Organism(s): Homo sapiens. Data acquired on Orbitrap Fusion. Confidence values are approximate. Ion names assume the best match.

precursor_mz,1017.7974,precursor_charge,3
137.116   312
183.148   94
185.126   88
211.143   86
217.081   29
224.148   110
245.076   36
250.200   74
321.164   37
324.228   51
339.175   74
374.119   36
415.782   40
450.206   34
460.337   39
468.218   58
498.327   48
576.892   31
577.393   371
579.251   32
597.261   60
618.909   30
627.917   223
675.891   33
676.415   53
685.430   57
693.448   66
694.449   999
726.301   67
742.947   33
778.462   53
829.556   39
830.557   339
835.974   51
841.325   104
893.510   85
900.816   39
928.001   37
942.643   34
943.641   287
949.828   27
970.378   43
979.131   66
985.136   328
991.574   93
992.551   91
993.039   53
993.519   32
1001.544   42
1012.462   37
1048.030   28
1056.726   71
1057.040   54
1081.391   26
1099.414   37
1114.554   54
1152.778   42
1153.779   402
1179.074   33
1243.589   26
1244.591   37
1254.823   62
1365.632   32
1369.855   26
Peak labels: 183.15 (PI-CO internal); 185.13 (y1); 211.14 (PI internal); 217.08 (DT internal); 224.15 (b2); 245.08 (DE internal); 250.20 (LK[+8.0142] internal); 321.16 (b3-H2O); 324.23 (PIL internal); 339.18 (b3); 374.12 (DEE internal); 415.78 (y7^2); 450.21 (b4-H2O); 460.34 (PILK[+8.0142] internal); 468.22 (b4); 498.33 (y4); 577.39 (y10^2); 579.25 (b5-H2O); 597.26 (b5); 618.91 (y11-H2O^2); 627.92 (y11^2); 685.43 (y12^2); 694.45 (y6); 726.30 (b6); 742.95 (y13^2); 778.46 (y14^2); 830.56 (y7); 835.97 (y15^2); 841.33 (b7); 900.82 (b16-H3PO4^2); 928.00 (y17-H3PO4^2); 943.64 (y8); 970.38 (b8); 985.14 (precursor-H3PO4^3); 1056.73 (y9); 1057.04 (y19-H3PO4^2); 1099.41 (b9); 1114.55 (y20-H3PO4^2); 1153.78 (y10); 1179.07 (y21-H3PO4^2); 1243.59 (y22-H3PO4^2); 1254.82 (y11); 1365.63 (y24-H3PO4^2); 1369.86 (y12)
Proposed peptide: SK[+8.0142]DEEEDEES[+79.9663]DDADDTPILK[+8.0142]PVSLLR[+10.0083], probability 0.99
Modified residues: a heavy SILAC label on K2, phosphorylation on S10, a heavy SILAC label on K20 and a heavy SILAC label on R26; Mass error: +0.0 ppm; Cleavages seen: 20 of 25; From protein: Histone acetyltransferase KAT6A (KAT6A, Q92794); Position in protein: 1104-1129